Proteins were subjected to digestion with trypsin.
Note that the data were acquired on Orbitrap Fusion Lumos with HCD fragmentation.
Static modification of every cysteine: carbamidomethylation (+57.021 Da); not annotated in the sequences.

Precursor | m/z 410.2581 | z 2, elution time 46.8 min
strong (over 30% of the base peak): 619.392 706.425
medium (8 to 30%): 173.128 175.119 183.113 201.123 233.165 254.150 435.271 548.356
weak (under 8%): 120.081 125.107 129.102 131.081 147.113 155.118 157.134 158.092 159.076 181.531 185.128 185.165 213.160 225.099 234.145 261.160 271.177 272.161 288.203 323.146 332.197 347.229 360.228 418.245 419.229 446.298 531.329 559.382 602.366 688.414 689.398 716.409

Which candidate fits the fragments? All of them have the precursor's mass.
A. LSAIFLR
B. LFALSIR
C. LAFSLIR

A
Looking at matched b and y ions, we get 8 for A, 5 for B and 6 for C.

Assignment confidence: high, 99%
Fragment ions: {"175.119": "y1", "288.203": "y2", "435.271": "y3", "548.356": "y4", "619.392": "y5", "706.425": "y6", "201.123": "b2", "272.161": "b3", "158.092": "y1-NH3", "271.177": "y2-NH3", "418.245": "y3-NH3", "531.329": "y4-NH3", "602.366": "y5-NH3", "688.414": "y6-H2O", "689.398": "y6-NH3", "183.113": "b2-H2O", "254.150": "b3-H2O", "173.128": "a2", "131.081": "int. SA-CO", "157.134": "int. AI-CO", "159.076": "int. SA", "185.128": "int. AI", "233.165": "int. IF-CO", "261.160": "int. IF", "332.197": "int. AIF", "419.229": "int. SAIF", "120.081": "Imm-F"}